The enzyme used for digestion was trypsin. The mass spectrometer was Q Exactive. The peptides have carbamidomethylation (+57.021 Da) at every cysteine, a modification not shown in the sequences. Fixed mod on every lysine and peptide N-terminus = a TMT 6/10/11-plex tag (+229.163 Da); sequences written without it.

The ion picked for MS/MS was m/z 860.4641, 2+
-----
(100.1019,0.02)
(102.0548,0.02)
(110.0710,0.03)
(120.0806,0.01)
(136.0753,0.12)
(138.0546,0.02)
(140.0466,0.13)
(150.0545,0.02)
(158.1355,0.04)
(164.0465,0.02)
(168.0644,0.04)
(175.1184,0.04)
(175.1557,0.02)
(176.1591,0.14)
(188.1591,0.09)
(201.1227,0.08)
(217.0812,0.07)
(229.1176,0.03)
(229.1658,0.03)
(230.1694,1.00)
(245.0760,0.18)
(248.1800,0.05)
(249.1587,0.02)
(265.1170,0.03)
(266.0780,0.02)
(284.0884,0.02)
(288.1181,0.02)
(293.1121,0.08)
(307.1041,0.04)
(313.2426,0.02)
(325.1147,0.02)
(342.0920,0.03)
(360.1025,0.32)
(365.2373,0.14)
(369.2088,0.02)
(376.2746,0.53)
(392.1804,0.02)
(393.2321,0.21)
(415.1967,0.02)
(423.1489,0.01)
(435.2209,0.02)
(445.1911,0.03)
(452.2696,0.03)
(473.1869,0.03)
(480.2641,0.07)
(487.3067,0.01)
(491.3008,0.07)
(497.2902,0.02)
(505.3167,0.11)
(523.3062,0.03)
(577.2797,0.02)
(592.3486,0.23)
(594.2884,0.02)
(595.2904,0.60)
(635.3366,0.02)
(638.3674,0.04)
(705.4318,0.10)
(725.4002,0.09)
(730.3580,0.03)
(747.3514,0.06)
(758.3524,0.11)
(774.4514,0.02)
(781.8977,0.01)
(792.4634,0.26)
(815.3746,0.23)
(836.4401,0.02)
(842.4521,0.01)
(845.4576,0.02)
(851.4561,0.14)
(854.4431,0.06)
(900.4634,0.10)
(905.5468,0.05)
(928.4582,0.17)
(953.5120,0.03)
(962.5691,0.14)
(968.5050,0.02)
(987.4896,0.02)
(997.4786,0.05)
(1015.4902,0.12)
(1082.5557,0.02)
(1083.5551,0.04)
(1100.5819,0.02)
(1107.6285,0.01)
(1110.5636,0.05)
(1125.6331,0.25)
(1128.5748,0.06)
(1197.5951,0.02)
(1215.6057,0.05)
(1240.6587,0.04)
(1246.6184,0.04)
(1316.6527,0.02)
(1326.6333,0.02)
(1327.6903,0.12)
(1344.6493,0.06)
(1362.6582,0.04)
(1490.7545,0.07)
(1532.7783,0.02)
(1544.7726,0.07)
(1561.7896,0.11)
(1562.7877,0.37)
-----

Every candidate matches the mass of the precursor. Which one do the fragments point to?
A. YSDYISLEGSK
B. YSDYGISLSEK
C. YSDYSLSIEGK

B (YSDYGISLSEK). Totals of matched b and y ions: 10 for A, 20 for B and 10 for C.

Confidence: very strong, 99%
Interpreted peaks: Imm-E 102.0548; Imm-Y 136.0753; int. IS 201.1227; int. SE 217.0812; tag ion 230.1694; a1 365.2373; y1 376.2746; b1 393.2321; int. SDYG 423.1489; a2 452.2696; b2 480.2641; y2-H2O 487.3067; y2 505.3167; b3-H2O 577.2797; y3 592.3486; b3 595.2904; y4 705.4318; a4 730.3580; b4 758.3524; y5-H2O 774.4514; y5 792.4634; b5 815.3746; prec-H2O^2 851.4561; a6 900.4634; y6 905.5468; b6 928.4582; y7 962.5691; a7 987.4896; b7-H2O 997.4786; b7 1015.4902; a8 1100.5819; y8-H2O 1107.6285; b8-H2O 1110.5636; y8 1125.6331; b8 1128.5748; b9-H2O 1197.5951; b9 1215.6057; y9 1240.6587; a10 1316.6527; b10-H2O 1326.6333; y10 1327.6903; b10 1344.6493